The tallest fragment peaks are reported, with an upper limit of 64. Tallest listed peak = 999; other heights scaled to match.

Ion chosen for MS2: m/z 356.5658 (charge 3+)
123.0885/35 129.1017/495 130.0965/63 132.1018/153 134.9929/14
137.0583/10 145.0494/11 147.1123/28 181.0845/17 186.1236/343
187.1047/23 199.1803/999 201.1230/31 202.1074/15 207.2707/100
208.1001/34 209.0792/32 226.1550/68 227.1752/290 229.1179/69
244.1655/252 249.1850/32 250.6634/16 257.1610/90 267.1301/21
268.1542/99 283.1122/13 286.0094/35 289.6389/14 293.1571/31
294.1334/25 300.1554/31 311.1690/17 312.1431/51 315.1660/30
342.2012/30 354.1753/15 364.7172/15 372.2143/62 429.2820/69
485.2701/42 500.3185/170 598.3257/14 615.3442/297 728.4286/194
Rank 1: ILILDAGKPK - confident, 99%
Error: +0.5 ppm
Share of listed intensity explained: 78%
Bond coverage: 7 of 9
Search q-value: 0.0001
From protein: NADP-dependent glyceraldehyde-3-phosphate dehydrogenase (PFDSM3638_03760, A0A5C0XP32)
Species: Pyrococcus furiosus
Measured neutral mass: 1066.676 Da
Residues the ladder does not order: G7-K8
Peaks accounted for:
123.0885/35[n/a] 129.1017/495[y1-H2O] 130.0965/63[n/a] 132.1018/153[n/a] 134.9929/14[n/a]
137.0583/10[n/a] 145.0494/11[n/a] 147.1123/28[y1] 181.0845/17[n/a] 186.1236/343[int GK]
187.1047/23[n/a] 199.1803/999[a2] 201.1230/31[int LD-CO] 202.1074/15[n/a] 207.2707/100[n/a]
208.1001/34[n/a] 209.0792/32[n/a] 226.1550/68[y2-H2O] 227.1752/290[b2] 229.1179/69[int LD]
244.1655/252[y2] 249.1850/32[n/a] 250.6634/16[y5 2+] 257.1610/90[int AGK] 267.1301/21[n/a]
268.1542/99[n/a] 283.1122/13[n/a] 286.0094/35[n/a] 289.6389/14[n/a] 293.1571/31[n/a]
294.1334/25[n/a] 300.1554/31[int LDA] 311.1690/17[n/a] 312.1431/51[n/a] 315.1660/30[n/a]
342.2012/30[int ILD] 354.1753/15[n/a] 364.7172/15[y7 2+] 372.2143/62[n/a] 429.2820/69[y4]
485.2701/42[n/a] 500.3185/170[y5] 598.3257/14[n/a] 615.3442/297[y6] 728.4286/194[y7]

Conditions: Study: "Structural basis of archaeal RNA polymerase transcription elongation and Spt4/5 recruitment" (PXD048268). The sample was obtained from Pyrococcus furiosus. Sample details: material: His-tag affinity eluate from cell lysate; genotype: His-tagged rpoD (RNA polymerase subunit D); treatment: pulldown bait: His-tagged RNA polymerase; time: 12 hours growth; medium: half-strength SME with yeast extract, peptone, pyruvate; setting: 95 °C, anaerobic. Protein cleavage by trypsin. What were the spectra measured on? Q Exactive HF.